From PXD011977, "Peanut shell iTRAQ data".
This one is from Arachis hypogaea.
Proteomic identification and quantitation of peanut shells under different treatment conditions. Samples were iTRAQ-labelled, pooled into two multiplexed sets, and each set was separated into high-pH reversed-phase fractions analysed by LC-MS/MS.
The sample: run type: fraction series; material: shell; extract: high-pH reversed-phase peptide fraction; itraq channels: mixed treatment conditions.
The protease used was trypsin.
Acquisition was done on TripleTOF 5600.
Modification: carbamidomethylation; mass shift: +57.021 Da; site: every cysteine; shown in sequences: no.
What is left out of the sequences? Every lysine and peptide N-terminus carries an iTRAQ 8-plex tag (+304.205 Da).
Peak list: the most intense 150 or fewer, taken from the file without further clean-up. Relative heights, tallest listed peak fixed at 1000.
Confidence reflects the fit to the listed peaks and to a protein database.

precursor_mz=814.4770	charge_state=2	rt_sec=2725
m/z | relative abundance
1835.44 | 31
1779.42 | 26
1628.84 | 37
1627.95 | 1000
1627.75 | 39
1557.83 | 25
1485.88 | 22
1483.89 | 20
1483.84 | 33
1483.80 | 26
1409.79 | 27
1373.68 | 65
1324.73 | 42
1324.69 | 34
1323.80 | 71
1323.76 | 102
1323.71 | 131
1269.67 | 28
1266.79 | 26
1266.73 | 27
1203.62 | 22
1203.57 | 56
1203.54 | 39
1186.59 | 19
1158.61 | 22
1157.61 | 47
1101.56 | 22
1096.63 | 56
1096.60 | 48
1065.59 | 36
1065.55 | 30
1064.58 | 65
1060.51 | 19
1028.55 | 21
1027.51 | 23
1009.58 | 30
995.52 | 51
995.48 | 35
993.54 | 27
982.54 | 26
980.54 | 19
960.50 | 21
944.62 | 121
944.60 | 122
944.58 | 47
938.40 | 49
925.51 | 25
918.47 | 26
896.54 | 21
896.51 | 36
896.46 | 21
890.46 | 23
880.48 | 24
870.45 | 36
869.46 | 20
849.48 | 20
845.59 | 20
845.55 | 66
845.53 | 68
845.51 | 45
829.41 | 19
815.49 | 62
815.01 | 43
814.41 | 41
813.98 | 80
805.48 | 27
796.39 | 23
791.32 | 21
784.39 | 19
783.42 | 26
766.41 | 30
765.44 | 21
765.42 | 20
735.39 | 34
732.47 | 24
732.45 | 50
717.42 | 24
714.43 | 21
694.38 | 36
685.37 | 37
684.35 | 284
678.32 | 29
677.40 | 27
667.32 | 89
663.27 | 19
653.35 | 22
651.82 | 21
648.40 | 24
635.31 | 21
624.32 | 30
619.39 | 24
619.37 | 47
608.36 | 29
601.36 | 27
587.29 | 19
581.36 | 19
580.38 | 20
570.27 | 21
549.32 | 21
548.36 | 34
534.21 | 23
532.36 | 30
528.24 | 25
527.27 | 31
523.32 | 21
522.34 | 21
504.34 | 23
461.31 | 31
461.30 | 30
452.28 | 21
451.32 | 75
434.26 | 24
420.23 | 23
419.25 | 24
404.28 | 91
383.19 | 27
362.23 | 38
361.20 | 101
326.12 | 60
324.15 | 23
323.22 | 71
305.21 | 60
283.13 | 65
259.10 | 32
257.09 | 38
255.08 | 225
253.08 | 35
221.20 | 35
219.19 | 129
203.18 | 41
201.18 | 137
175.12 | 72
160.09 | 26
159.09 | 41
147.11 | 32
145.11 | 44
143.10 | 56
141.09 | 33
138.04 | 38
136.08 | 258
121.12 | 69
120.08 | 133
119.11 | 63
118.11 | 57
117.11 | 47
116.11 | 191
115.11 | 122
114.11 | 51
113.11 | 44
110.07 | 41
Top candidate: GGLSILVPPEWR (0.99)
Modified residues: only the fixed ones
Elemental formula: C69[13C]7H122N19[15N]O19
Calculated monoisotopic mass: 1626.9400 Da
Mass error: -0.4 ppm
Explained intensity: 38%
Cleavages seen: 10 of 11
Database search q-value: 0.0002
Neutral mass: 1626.939 Da
Residues the ladder does not order: P9-E10
Peak identities:
ion	m/z
y1	175.12
y2	361.20
y4	587.29
y5	684.35
y6	783.42
y7	896.51
y8	1009.58
y9	1096.63
y11	1266.73
b1	362.23
b2	419.25
b4	619.37
b5	732.45
b6	845.53
b7	944.60
y4-NH3	570.27
y5-NH3	667.32
b4-H2O	601.36
b5-H2O	714.43
a3	504.34
precursor-H2O(2+)	805.48
precursor	1627.95
immonium W	159.09
cleaved tag	305.21
reporter	113.11
reporter	114.11
reporter	115.11
reporter	116.11
reporter	117.11
reporter	118.11
reporter	119.11
reporter	121.12